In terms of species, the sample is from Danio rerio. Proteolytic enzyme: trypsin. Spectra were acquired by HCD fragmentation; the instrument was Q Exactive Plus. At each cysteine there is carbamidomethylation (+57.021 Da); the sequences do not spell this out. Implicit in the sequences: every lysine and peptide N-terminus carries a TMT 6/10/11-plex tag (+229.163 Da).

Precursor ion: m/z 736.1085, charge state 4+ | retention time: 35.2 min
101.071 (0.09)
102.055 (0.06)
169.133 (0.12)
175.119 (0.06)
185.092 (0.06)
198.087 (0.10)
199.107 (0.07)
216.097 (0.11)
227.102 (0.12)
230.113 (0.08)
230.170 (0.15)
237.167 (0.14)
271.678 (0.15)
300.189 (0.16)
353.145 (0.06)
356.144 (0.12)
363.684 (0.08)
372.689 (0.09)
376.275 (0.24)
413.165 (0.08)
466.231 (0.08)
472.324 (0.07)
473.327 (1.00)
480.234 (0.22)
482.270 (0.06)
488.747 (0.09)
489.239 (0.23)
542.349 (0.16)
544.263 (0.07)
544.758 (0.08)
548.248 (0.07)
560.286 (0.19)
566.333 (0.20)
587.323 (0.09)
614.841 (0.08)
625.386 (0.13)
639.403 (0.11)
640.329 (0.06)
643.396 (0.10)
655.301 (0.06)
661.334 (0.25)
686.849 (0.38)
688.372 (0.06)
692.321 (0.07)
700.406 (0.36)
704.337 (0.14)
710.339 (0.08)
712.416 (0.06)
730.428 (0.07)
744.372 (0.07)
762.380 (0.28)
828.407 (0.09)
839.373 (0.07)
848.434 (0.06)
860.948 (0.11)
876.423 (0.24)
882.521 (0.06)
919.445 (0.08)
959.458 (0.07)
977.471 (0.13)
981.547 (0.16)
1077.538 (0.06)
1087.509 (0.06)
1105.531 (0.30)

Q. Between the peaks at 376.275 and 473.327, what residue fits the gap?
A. Between the peaks lies a gap of 97.052, matching proline (P), for which the residue mass is 97.053.

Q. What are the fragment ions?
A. y(1) 376.275, y(2) 473.327, y(2) 2+ 237.167, y(3) 640.329, y(5) 828.407, b(3) 560.286, b(4) 661.334, b(5) 762.380, b(6) 876.423, b(7) 977.471, b(8) 1105.531, y(3)-H3PO4 542.349, y(3)-H3PO4 2+ 271.678, y(4)-H3PO4 643.396, y(5)-H3PO4 730.428, b(5)-H2O 744.372, b(7)-H2O 959.458, b(8)-H2O 1087.509, a(6) 848.434, a(8) 1077.538, internal PS 185.092, internal TN-H2O 198.087, internal PE-CO 199.107, internal TN 216.097, internal PE 227.102, internal TQ 230.113, internal PEE 356.144, internal PEEG 413.165, Imm-Q 101.071, Imm-E 102.055, intact tag 230.170

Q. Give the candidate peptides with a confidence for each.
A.
- NSETTNTQPEEGPSIEGLSTS(ph)PK (confidence 0.99)